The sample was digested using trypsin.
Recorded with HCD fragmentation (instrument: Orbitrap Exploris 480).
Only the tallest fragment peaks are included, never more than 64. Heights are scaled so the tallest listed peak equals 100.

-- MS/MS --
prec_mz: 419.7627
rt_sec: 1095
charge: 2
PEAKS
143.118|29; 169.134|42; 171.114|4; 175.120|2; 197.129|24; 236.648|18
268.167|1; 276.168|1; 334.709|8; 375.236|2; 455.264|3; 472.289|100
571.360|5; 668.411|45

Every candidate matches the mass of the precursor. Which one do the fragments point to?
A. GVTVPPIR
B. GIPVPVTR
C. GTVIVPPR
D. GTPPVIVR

Answer: B
b and y ions matched in the spectrum: 1 for A, 10 for B, 1 for C and 1 for D.

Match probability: 99%
Fragment annotation: 175.120 is y1; 276.168 is y2; 375.236 is y3; 472.289 is y4; 236.648 is y4++; 571.360 is y5; 668.411 is y6; 334.709 is y6++; 171.114 is b2; 268.167 is b3; 455.264 is y4-NH3; 143.118 is a2; 169.134 is internal-PV-CO; 197.129 is internal-PV